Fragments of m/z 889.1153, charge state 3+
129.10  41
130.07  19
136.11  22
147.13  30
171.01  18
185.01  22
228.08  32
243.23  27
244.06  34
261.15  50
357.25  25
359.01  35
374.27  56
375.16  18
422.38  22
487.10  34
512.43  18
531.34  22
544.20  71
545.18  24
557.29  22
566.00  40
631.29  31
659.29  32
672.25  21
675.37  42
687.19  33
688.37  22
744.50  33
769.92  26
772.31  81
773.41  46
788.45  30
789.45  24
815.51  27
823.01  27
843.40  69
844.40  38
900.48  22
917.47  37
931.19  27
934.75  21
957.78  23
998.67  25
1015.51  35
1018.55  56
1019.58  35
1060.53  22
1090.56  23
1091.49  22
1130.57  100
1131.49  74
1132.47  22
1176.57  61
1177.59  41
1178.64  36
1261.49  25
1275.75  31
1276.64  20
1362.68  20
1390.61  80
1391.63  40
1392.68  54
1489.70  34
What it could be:
1. RLFNQLAGDDMEVSATELMGILNK: secure, 99%
PTMs: none
Precursor error: -0.4 ppm
Intensity explained: 69%
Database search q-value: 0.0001
Protein: Calpain small subunit 1 (capns2.L, A0A1L8F971)
Residues: 63-86
Order taken from the database: R1-N4, S14-A15
Explained peaks: 129.10 -> a1+ or y1-H2O+, 147.13 -> y1+, 244.06 -> y2-NH3+ or y4++, 261.15 -> y2+, 357.25 -> y3-NH3+, 374.27 -> y3+, 375.16 -> y3+ M+1, 422.38 -> b7++, 487.10 -> y4+, 531.34 -> b4+, 544.20 -> y5+, 545.18 -> y5+ M+1, 566.00 -> b10++, 631.29 -> b11++, 659.29 -> b5+, 675.37 -> y6+, 772.31 -> b6+, 773.41 -> b6+ M+1, 788.45 -> y7+, 815.51 -> a7+ or b15-H2O++, 843.40 -> b7+, 844.40 -> b7+ M+1, 900.48 -> b8+, 917.47 -> y8+, 1015.51 -> b9+, 1018.55 -> y9+, 1019.58 -> y9+ M+1, 1130.57 -> b10+, 1131.49 -> b10+ M+1, 1176.57 -> y11+, 1177.59 -> y11+ M+1, 1261.49 -> b11+, 1275.75 -> y12+, 1276.64 -> y12+ M+1, 1390.61 -> b12+, 1391.63 -> b12+ M+1, 1489.70 -> b13+

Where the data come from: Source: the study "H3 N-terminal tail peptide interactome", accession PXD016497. The sample comes from Xenopus laevis. Proteins were subjected to digestion with trypsin. MS instrument: Orbitrap Fusion | fragmentation: HCD. Fragments were measured at unit resolution, so match them within 0.5 m/z.